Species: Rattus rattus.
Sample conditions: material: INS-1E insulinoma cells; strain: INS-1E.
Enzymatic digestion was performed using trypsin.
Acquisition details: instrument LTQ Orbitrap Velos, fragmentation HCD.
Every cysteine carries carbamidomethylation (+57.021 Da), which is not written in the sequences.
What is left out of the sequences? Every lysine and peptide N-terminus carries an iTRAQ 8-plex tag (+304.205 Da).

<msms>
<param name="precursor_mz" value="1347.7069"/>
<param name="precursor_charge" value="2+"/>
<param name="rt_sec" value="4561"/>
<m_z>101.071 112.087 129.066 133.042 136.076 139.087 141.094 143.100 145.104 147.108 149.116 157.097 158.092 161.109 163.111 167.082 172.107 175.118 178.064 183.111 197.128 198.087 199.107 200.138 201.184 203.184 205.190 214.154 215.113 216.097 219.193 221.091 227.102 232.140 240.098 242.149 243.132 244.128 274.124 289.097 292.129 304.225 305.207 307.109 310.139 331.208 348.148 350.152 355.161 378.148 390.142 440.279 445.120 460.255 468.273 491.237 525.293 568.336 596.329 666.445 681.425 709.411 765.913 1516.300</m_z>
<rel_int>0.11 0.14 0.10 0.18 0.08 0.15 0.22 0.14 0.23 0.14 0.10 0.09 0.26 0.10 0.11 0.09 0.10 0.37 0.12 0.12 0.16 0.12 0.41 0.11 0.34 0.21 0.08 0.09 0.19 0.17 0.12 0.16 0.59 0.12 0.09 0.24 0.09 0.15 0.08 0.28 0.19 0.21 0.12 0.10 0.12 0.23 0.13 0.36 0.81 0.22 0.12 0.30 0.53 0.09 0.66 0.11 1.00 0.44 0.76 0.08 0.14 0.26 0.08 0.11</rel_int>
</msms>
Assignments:
175.12 y1 +R
232.14 y2 +G
331.21 y3 +V
460.26 y4 +E
468.27 b1 +Y
525.29 b2 +G
596.33 b3 +A
709.41 b4 +L
158.09 y1-17
215.11 y2-17
440.28 a1
568.34 a3
681.43 a4
242.15 GAL internal
355.16 PEQ internal
390.14 CQT internal
101.07 Q immonium
112.09 R-17 immonium
133.04 C(cam) immonium
136.08 Y immonium
305.21 intact tag
Interpretation: YGALVICQTPEQITNLEEVGR, probability 0.90
PTMs: only the fixed ones
Elemental formula: C110[13C]7H192N31[15N]O38S
Mass error: -0.3 ppm
Matched intensity: 48%
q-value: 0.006
From protein: Elongation factor Ts, mitochondrial (Tsfm, Q9QYU2)
Position in protein: 233-253
Precursor neutral mass: 2693.399 Da